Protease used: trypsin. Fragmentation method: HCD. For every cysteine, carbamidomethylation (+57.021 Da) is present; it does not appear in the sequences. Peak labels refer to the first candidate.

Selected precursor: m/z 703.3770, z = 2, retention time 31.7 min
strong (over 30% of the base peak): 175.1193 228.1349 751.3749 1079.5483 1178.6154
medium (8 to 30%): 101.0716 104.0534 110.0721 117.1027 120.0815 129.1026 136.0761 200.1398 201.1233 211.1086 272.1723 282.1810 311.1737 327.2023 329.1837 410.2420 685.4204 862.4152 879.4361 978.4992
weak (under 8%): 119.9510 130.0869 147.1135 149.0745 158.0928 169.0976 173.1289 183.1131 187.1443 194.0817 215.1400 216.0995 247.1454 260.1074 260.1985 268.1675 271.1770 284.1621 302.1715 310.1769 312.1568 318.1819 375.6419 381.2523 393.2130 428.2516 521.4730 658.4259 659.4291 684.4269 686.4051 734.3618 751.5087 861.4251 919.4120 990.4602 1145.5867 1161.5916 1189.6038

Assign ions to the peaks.
101.07 [imm. Q], 120.08 [imm. F], 158.09 [y1-NH3], 173.13 [internal-VT-CO], 175.12 [y1], 183.11 [internal-VT-H2O], 200.14 [a2], 201.12 [internal-VT], 211.11 [b2-NH3], 228.13 [b2], 310.18 [b3-NH3], 311.17 [internal-QVT-H2O], 327.20 [b3], 329.18 [internal-QVT], 410.24 [b4-H2O], 428.25 [b4], 751.37 [y7], 861.43 [y8-H2O], 862.42 [y8-NH3], 879.44 [y8], 978.50 [y9], 1079.55 [y10], 1161.59 [y11-NH3], 1178.62 [y11]

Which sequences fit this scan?
VQVTVQPSSTGFR
Conf.: 0.99

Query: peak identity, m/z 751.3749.
m/z 751.3749 represents y7, namely the last 7 residues (PSSTGFR), charge 1+.

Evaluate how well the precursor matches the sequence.
The expected m/z is 703.3753, making the error +2.4 ppm.